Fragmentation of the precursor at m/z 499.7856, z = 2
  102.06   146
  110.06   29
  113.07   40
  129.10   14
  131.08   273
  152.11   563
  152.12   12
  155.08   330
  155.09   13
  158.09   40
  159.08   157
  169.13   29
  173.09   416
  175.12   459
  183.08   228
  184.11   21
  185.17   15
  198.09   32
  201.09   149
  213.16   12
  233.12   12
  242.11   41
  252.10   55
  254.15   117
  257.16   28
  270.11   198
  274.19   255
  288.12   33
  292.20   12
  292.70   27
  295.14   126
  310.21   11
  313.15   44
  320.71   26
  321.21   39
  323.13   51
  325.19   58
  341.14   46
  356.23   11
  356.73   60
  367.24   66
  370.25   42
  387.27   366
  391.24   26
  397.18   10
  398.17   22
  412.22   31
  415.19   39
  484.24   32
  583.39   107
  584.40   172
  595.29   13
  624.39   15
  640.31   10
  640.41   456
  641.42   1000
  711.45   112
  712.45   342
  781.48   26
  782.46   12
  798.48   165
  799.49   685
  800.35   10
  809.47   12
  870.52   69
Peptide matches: {"EASAGK[Crotonyl]LVR": "99%"}
Modified residues: crotonylation on K6
Theoretical neutral mass: 997.5556 Da
Explained intensity: 50%
Backbone bonds with an ion: 7 of 8
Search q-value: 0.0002
From protein: Large ribosomal subunit protein uL10 (rplJ, P0A7J5)
Residues: 145-153
Taxon: Escherichia coli
Precursor neutral mass: 997.557 Da
Residues whose order the peaks leave open: E1-A2
Assignments: {"y1": 175.12, "y5": 640.41, "a2": 173.09, "y3": 387.27, "internal AS-CO": 131.08, "y2": 274.19, "b2-H2O": 183.08, "b3-H2O": 270.11, "y7": 798.48, "internal AS": 159.08, "b2": 201.09, "a1": 102.06, "internal GK[Crotonyl]": 254.15, "y6": 711.45, "y4": 583.39, "internal GK[Crotonyl]L": 367.24, "internal AGK[Crotonyl]": 325.19, "b4-H2O": 341.14, "y3-NH3": 370.25, "y1-NH3": 158.09, "b3": 288.12, "internal SAGK[Crotonyl]": 412.22, "y2-NH3": 257.16, "y5^2+": 320.71, "b5-H2O": 398.17, "internal LV-CO": 185.17, "internal LV": 213.16, "y4^2+": 292.20, "internal K[Crotonyl]L": 310.21, "y6^2+": 356.23}

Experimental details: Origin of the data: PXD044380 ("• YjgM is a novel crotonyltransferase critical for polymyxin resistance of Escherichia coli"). This sample is of Escherichia coli origin. Sample conditions: material: whole-cell protein; genotype: wild type; extract: crotonyl-lysine peptide enrichment. The enzyme used for digestion was trypsin. Recorded with HCD fragmentation (instrument: Q Exactive).